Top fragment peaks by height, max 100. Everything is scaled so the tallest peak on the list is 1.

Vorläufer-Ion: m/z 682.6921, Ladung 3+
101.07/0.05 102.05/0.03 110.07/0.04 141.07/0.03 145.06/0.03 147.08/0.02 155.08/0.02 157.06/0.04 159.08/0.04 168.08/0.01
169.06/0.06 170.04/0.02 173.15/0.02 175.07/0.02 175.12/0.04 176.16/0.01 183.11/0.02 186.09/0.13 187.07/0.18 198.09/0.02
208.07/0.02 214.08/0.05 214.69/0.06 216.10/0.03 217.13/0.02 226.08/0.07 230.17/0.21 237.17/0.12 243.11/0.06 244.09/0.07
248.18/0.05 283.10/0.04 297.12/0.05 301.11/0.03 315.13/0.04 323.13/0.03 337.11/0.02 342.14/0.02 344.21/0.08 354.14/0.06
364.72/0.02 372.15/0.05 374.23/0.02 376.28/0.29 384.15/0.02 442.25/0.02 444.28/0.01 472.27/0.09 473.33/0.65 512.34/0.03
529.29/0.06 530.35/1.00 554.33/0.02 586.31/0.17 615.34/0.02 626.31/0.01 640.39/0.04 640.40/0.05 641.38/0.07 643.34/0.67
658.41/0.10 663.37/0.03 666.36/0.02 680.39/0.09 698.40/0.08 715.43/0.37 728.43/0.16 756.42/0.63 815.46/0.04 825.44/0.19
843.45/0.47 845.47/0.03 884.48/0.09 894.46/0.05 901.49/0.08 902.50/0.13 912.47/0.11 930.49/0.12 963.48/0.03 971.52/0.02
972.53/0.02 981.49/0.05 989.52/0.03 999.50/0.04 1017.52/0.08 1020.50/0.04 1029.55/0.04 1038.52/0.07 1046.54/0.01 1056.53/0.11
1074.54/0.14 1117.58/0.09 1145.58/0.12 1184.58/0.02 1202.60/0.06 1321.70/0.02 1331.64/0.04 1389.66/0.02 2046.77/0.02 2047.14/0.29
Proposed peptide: (+229.16)-NQGGGLSSSGAGEGQGPK(+229.16) - 99%
Modified residues: a TMT 6/10/11-plex tag on the N-terminus and a TMT 6/10/11-plex tag on K18 | Elemental formula: C78[13C]8H142N24[15N]2O31 | From protein: Bifunctional glutamate/proline--tRNA ligase (EPRS1, P07814) | Residues: 992-1009 | Measured neutral mass: 2045.054 Da
Fragment annotation: 530.35 y3; 643.34 b5; 473.33 y2; 756.42 b6; 843.45 b7; 715.43 y5; 376.28 y1; 230.17 cleaved tag; 825.44 b7-18; 187.07 GE internal; 586.31 b4; 728.43 a6; 1074.54 b10; 186.09 QG internal; 1145.58 b11; 237.17 y2^2; 930.49 b8; 1056.53 b10-18; 912.47 b8-18; 658.41 y4; 1117.58 a11; 472.27 b2; 1017.52 b9; 698.40 y5-17; 344.21 b1; 901.49 y7; 641.38 y4-17; 244.09 GEG internal; 226.08 GEG-18 internal; 243.11 QGG internal; 529.29 b3; 169.06 GE-18 internal; 1202.60 b12; 101.07 imm Q; 640.40 y4-18; 297.12 EGQ-18 internal; 372.15 GEGQ internal; 159.08 GE-28 internal; 157.06 SS-18 internal; 1331.64 b13; 815.46 a7; 315.13 EGQ internal; 999.50 b9-18; 1029.55 y9; 989.52 a9; 102.05 imm E; 512.34 y3-18; 216.10 SGA internal; 145.06 SG internal; 147.08 SS-28 internal; 615.34 a5; 972.53 y8; 198.09 SGA-18 internal; 442.25 y7-18^2; 155.08 GP internal; 1184.58 b12-18; 175.07 SS internal; 1046.54 a10; 444.28 a2; 626.31 b5-17

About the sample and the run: Biological source: Homo sapiens. The protease used was trypsin. The peptides were measured on Q Exactive HF-X. The peak lists were processed by MaxQuant, which moves fragments of known charge to their 1+ m/z.